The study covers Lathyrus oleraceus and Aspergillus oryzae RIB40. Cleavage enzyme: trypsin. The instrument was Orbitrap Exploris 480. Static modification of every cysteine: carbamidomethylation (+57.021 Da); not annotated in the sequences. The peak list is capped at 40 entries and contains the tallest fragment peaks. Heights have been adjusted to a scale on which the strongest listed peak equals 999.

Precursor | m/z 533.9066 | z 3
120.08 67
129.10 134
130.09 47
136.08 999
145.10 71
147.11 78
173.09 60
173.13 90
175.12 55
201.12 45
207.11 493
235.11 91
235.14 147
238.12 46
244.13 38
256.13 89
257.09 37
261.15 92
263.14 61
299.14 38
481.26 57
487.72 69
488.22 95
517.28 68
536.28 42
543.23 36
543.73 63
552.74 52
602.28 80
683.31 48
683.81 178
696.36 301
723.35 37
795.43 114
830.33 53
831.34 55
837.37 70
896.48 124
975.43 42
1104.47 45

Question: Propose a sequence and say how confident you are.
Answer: AYYVEHDADFQNK [99%]

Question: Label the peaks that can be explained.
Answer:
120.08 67 immonium F
129.10 134 y1-H2O
130.09 47 y1-NH3
136.08 999 immonium Y
145.10 71 unassigned
147.11 78 y1
173.09 60 unassigned
173.13 90 unassigned
175.12 55 unassigned
201.12 45 unassigned
207.11 493 a2
235.11 91 b2
235.14 147 int. YV-CO
238.12 46 unassigned
244.13 38 y2-NH3
256.13 89 unassigned
257.09 37 unassigned
261.15 92 y2
263.14 61 int. YV
299.14 38 unassigned
481.26 57 unassigned
487.72 69 y8²⁺
488.22 95 unassigned
517.28 68 unassigned
536.28 42 y4
543.23 36 y9-H2O²⁺
543.73 63 y9-NH3²⁺
552.74 52 unassigned
602.28 80 unassigned
683.31 48 y11²⁺
683.81 178 unassigned
696.36 301 unassigned
723.35 37 unassigned
795.43 114 unassigned
830.33 53 unassigned
831.34 55 unassigned
837.37 70 y7
896.48 124 unassigned
975.43 42 unassigned
1104.47 45 unassigned